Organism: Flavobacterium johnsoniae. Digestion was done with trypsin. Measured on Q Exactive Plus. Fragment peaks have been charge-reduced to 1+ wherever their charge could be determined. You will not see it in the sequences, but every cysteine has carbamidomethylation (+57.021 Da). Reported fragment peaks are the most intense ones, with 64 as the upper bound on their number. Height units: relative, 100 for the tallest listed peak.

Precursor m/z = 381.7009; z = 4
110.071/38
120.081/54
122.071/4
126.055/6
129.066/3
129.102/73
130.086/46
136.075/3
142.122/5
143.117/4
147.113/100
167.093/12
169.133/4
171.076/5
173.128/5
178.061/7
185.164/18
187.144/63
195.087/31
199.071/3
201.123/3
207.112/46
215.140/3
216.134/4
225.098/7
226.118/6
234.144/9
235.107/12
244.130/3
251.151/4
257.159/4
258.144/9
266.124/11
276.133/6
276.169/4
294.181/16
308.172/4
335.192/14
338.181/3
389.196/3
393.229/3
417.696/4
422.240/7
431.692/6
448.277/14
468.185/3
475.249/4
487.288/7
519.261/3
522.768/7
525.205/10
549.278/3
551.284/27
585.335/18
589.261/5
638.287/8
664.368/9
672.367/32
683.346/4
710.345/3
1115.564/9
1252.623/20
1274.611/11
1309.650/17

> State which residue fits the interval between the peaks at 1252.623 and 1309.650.
Delta = 57.027; match: glycine (G) (residue mass 57.021).

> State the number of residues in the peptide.
Length: 15 residues.

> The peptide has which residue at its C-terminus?
Residue: lysine (K).

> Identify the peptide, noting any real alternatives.
TIGHAGSDISHLTSK
Probability: 0.99
Other possibilities: -

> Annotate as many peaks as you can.
  147.113 y1 +K
  234.144 y2 +S
  335.192 y3 +T
  448.277 y4 +L
  585.335 y5 +H
  672.367 y6 +S
  393.229 y7^2 +I
  522.768 y10^2 +GSD
  1115.564 y11 +A
  1252.623 y12 +H
  1309.650 y13 +G
  215.140 b2 +TI
  129.102 y1-H2O
  130.086 y1-NH3
  216.134 y2-H2O
  549.278 y11-H2O^2
  519.261 b6-H2O
  187.144 a2
  129.066 int AG
  167.093 int GH-CO
  173.128 int IS-CO
  195.087 int GH
  201.123 int IS
  225.098 int SH
  251.151 int HL
  266.124 int GHA
  308.172 int IGH
  338.181 int ISH
  110.071 Imm-H

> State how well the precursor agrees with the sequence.
The m/z should be 381.7008 in theory, so the error is +0.3 ppm.

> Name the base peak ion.
m/z 147.113 represents y1, namely the last residue (K), charge 1+.

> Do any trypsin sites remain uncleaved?
No site was missed.